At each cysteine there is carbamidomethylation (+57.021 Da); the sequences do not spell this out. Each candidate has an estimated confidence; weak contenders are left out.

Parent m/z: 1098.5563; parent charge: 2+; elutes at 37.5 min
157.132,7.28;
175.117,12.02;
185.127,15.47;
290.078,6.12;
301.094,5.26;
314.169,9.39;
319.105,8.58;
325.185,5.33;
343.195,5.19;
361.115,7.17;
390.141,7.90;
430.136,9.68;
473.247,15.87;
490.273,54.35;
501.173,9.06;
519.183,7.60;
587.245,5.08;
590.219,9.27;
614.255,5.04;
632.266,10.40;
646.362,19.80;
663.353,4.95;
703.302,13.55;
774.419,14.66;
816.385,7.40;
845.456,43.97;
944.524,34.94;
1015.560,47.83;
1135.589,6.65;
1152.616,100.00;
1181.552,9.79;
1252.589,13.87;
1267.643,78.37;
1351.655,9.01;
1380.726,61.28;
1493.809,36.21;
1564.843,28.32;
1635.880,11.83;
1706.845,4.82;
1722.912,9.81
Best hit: LAECSAALIDHAVAQGVPFAR
Est. probability: 99%
Theoretical neutral mass: 2195.1157 Da
Precursor mass error: -8.0 ppm
Stretches of unproven order: L1-A2, G16-V17, P18-A20
Marked peaks:
157.132  a2
175.117  y1
185.127  b2
290.078  int(EC)
301.094  int(CSA-H2O)
314.169  b3
319.105  int(CSA)
343.195  int(SAAL)
361.115  int(AEC)
390.141  int(CSAA)
473.247  y4-NH3
490.273  y4
614.255  b6-H2O
632.266  b6
646.362  y6
703.302  b7
774.419  y7
816.385  b8
845.456  y8
944.524  y9
1015.560  y10
1135.589  y11-NH3
1152.616  y11
1181.552  b11
1252.589  b12
1267.643  y12
1351.655  b13
1380.726  y13
1493.809  y14
1564.843  y15
1635.880  y16
1706.845  b17
1722.912  y17

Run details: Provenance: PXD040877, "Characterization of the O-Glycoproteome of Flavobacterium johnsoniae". Derived from Flavobacterium johnsoniae UW101. Conditions of this sample: strain: UW101; material: soluble fraction; extract: SDS-PAGE gel bands, trypsin digest. The peptides come from proteins digested with trypsin. These spectra were measured on Orbitrap Fusion Lumos.